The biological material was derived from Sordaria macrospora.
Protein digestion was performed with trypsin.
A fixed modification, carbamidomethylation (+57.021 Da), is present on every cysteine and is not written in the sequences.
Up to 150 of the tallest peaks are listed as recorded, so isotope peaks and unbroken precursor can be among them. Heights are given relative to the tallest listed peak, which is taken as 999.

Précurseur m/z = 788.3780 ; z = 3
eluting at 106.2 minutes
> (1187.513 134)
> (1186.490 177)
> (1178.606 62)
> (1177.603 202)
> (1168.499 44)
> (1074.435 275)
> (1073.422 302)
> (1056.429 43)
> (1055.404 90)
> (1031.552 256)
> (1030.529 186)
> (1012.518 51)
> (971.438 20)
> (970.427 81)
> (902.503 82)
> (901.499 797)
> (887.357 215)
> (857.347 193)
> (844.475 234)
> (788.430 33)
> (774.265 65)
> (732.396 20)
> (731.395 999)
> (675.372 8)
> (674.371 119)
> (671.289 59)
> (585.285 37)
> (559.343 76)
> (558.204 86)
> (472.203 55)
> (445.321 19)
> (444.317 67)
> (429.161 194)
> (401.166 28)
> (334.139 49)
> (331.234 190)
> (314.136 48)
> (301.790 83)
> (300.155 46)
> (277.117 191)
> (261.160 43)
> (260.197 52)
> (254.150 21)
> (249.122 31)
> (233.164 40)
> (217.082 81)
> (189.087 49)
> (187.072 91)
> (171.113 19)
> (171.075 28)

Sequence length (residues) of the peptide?
22 residues long.

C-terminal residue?
Lysine (K).

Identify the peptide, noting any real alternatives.
TDPTDDELGELFEGIGDDIAIK
How sure: high
Other candidates: none

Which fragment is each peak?
LG internal at 171.113, GE internal at 187.072, a2 at 189.087, b2 at 217.082, LF-28 internal at 233.164, FE-28 internal at 249.122, y2 at 260.197, LF internal at 261.160, FE internal at 277.117, ELG internal at 300.155, b3 at 314.136, y3 at 331.234, FEG internal at 334.139, IGDD internal at 401.166, DPTD internal at 429.161, y4 at 444.317, y4 isotope at 445.321, PTDDE internal at 558.204, y5 at 559.343, PTDDEL internal at 671.289, y6 at 674.371, y6 isotope at 675.372, y7 at 731.395, y7 isotope at 732.396, b7 at 774.265, y8 at 844.475, b8 at 887.357, y9 at 901.499, y9 isotope at 902.503, y10-18 at 1012.518, y10 at 1030.529, b10-18 at 1055.404, b10 at 1073.422, b10 isotope at 1074.435, b11-18 at 1168.499, y11 at 1177.603, y11 isotope at 1178.606, b11 at 1186.490